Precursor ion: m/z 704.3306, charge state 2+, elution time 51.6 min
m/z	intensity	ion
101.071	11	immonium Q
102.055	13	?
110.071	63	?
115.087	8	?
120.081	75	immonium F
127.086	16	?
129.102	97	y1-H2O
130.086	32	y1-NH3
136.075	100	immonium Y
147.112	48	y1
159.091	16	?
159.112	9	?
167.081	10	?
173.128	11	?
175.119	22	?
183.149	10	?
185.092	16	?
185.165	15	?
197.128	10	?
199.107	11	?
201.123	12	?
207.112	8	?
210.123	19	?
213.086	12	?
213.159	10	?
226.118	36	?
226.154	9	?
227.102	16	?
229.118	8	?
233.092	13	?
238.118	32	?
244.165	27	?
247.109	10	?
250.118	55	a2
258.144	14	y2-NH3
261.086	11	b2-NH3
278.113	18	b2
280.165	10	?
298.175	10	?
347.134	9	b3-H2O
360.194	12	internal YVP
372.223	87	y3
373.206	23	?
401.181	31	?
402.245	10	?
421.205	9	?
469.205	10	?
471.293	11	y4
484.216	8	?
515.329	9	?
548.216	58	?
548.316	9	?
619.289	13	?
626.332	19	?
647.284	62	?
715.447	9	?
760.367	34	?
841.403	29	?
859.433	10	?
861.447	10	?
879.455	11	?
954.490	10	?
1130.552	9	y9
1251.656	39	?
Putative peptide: NYSFDFYVPQK
Chance of being right: 90%
Molecular formula: C68H90N14O19
Monoisotopic mass: 1406.6507 Da
Precursor error: -2.9 ppm
Intensity explained: 40%
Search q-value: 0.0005

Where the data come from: The proteins underwent trypsin digestion. Instrument used: Q Exactive HF-X.